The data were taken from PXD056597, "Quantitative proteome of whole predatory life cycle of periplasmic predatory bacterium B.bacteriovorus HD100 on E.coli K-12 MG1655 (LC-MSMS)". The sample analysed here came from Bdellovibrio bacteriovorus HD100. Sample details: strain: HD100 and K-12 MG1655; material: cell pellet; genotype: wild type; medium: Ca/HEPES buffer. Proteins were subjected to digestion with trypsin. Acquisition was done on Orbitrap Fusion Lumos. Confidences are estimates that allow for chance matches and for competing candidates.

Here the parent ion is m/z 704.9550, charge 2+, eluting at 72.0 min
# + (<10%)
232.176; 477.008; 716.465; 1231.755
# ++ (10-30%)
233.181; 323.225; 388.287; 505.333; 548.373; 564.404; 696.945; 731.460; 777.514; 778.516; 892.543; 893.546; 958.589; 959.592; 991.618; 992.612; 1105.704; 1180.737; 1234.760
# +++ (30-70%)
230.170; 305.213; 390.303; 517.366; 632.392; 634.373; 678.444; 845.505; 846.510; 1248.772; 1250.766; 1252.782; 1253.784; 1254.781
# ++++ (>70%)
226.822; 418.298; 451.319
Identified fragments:
451.319: y1+ +K(tmtpro)
564.404: y2+ +L
678.444: y3+ +N
777.514: y4+ +V
892.543: y5+ +D
991.618: y6+ +V
418.298: b1+ +(tmtpro)-L
517.366: b2+ +V
632.392: b3+ +D
731.460: b4+ +V
845.505: b5+ +N
958.589: b6+ +L
390.303: a1+
305.213: whole tag
Suggested sequence: (tmtpro)-LVDVNLK(tmtpro) (prob. 99%)
Modified residues: a TMTpro tag on the N-terminus and a TMTpro tag on K7
Formula: C52[13C]14H115N11[15N]4O17
Matched intensity: 40%
Protein: Type I restriction enzyme endonuclease subunit (hsdR, Q6MH63)
Neutral mass: 1407.895 Da
Residues whose order the peaks leave open: none